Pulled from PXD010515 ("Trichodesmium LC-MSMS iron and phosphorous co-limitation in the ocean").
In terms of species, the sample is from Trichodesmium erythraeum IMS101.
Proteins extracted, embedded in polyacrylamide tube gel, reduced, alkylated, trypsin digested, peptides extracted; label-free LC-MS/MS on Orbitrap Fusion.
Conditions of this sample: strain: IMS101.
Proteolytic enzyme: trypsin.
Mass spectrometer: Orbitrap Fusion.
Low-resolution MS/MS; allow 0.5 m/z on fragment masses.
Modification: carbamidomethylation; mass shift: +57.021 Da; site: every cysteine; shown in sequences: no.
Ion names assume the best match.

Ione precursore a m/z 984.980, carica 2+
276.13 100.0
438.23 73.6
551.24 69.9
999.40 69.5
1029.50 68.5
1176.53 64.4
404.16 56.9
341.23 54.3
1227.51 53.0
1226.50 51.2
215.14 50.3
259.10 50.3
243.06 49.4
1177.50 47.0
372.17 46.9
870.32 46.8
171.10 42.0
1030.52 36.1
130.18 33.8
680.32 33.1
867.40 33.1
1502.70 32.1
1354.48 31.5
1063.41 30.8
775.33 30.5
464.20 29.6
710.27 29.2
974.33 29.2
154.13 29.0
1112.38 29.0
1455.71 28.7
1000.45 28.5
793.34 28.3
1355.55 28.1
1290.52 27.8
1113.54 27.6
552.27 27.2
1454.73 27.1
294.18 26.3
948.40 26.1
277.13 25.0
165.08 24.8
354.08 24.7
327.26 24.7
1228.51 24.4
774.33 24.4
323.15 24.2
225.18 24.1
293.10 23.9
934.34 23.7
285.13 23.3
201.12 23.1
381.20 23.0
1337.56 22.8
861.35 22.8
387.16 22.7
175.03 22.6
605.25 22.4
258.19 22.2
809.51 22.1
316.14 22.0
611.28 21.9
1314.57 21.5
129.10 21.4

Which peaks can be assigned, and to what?
| m/z | ion |
|---|---|
| 294.18 | y2 |
| 381.20 | y3 |
| 438.23 | y4 |
| 551.24 | y5 |
| 680.32 | y6 |
| 1029.50 | y8 |
| 1176.53 | y9 |
| 243.06 | b2 |
| 372.17 | b3 |
| 793.34 | b7 |
| 129.10 | y1-H2O |
| 276.13 | y2-H2O |
| 225.18 | b2-H2O |
| 354.08 | b3-H2O |
| 775.33 | b7-H2O |
| 215.14 | a2 |
| 552.27 | y5 13C |
| 1030.52 | y8 13C |
| 1177.50 | y9 13C |

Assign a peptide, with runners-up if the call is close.
ELEVGQHFYWELGSFK
P(correct): 99%

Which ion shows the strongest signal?
m/z 276.13 corresponds to y2-H2O, i.e. the last 2 residues (FK), charge 1+ after loss of water.

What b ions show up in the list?
b2, b3 and b7.

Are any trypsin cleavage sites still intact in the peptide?
None present.